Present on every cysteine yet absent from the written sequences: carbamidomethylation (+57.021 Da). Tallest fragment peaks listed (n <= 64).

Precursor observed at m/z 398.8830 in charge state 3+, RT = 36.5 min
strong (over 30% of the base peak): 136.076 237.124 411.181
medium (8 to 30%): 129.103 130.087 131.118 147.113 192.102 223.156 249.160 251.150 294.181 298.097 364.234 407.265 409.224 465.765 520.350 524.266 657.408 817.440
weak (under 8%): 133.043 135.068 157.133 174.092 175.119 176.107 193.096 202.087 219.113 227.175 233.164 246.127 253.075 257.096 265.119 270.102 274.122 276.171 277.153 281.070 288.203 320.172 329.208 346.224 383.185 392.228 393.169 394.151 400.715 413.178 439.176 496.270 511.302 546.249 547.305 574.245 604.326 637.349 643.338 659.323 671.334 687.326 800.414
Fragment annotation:
129.10,y1-H2O
130.09,y1-NH3
133.04,immonium C(cam)
136.08,immonium Y
147.11,y1
223.16,HI-CO internal
227.18,II internal
237.12,a2
246.13,IC-CO internal
251.15,HI internal
265.12,b2
270.10,CH-CO internal
274.12,IC internal
276.17,y2-H2O
277.15,y2-NH3
294.18,y2
298.10,CH internal
329.21,y5++
364.23,HII internal
400.72,y6-NH3++
407.27,y3
409.22,y6++
411.18,ICH internal
465.77,y7++
511.30,HIIF internal
520.35,y4
524.27,ICHI internal
574.25,YICH internal
657.41,y5
800.41,y6-NH3
817.44,y6
Proposed peptide: TYICHIIFK, secure, 99%
Modified residues: only the fixed ones
Molecular formula: C57H87N13O13S
Calculated mass: 1193.6267 Da
Precursor error: +0.4 ppm
Backbone bonds with an ion: 7 of 8
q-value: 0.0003
Source protein: Gap junction alpha-8 protein (GJA8, P48165)
Protein's organism: Homo sapiens
Precursor neutral mass: 1193.627 Da
Order not shown by the fragments: T1-Y2

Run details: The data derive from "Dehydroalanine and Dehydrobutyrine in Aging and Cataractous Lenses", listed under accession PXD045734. Taxonomy: Homo sapiens. The proteins were cleaved with trypsin. The instrument was Q Exactive, and the fragmentation method was HCD.